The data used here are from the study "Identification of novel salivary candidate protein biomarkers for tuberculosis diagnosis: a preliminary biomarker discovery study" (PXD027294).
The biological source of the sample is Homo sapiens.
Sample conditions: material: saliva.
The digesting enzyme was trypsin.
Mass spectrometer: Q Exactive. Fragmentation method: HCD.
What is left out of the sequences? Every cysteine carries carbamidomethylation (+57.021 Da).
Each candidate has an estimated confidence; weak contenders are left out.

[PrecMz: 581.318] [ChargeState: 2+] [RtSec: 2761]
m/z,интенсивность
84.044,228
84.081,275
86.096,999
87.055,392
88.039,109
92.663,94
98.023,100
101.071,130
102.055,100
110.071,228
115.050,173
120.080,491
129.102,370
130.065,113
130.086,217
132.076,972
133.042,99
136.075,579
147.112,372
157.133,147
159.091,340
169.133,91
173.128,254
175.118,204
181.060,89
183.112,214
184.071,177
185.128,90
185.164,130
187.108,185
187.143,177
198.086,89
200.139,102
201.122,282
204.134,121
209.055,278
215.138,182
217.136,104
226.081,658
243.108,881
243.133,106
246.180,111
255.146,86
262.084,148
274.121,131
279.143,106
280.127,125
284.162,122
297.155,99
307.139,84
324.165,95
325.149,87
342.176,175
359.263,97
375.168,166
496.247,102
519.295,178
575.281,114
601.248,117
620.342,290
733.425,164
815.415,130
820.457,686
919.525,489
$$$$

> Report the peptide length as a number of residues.
The peptide is 10 residues long.

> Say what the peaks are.
84.044 (imm(Q-NH3)) | 84.081 (imm(K-NH3)) | 86.096 (imm(L/I)) | 87.055 (a1) | 101.071 (imm(Q)) | 129.102 (y1-H2O) | 130.086 (y1-NH3) | 133.042 (imm(C(cam))) | 147.112 (y1) | 226.081 (b2-NH3) | 243.108 (b2) | 246.180 (y2) | 324.165 (b3-H2O) | 325.149 (b3-NH3) | 342.176 (b3) | 359.263 (y3) | 375.168 (internal LTC) | 519.295 (y4) | 620.342 (y5) | 733.425 (y6) | 820.457 (y7) | 919.525 (y8)

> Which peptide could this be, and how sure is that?
  NQVSLTCLVK (0.99)

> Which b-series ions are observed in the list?
b2 and b3.

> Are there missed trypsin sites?
No, none.